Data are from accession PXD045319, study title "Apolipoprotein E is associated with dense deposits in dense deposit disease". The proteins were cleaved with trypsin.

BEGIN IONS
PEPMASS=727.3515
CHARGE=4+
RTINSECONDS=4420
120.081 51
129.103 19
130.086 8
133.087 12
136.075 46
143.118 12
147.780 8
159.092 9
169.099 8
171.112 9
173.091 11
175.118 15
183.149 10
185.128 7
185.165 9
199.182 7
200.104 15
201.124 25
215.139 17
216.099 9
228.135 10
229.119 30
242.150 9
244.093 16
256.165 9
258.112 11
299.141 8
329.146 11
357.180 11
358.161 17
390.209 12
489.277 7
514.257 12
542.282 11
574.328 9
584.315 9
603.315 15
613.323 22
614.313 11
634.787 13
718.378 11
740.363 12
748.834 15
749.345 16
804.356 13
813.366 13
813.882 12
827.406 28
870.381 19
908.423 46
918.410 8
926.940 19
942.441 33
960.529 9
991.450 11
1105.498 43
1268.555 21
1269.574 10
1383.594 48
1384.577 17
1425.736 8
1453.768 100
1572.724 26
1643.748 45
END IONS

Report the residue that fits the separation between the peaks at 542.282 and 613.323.
The gap amounts to 71.041; the matching residue is alanine (A) at residue mass 71.037.

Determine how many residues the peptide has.
A total of 25 residues.

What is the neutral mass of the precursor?
The expression (m/z − 1.00728) × 4 evaluates to 2905.377 Da.

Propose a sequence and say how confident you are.
VEQ[+0.9840]IAAIAQELNELDYYDSHNVNTR (98%)

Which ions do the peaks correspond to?
y1 (175.118), y3 (390.209), y4 (489.277), y5 (603.315), y7 (827.406), y8 (942.441), y9 (1105.498), y10 (1268.555), y10(2+) (634.787), y11 (1383.594), y12(2+) (748.834), y13(2+) (813.366), y14(2+) (870.381), y15(2+) (926.940), y16(2+) (991.450), b2 (229.119), b3 (358.161), b5 (542.282), b6 (613.323), y13-18(2+) (804.356), y15-17(2+) (918.410), a2 (201.124), int IA (185.128), int AQ (200.104), int NT (216.099), int LN (228.135), int NE (244.093), int IAA (256.165), int AQE (329.146), immonium Y (136.075)

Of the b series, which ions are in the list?
b2, b3, b5 and b6.

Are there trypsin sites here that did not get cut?
None present.

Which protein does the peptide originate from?
Alpha-actinin-4 (ACTN4, O43707), residues 470 to 494.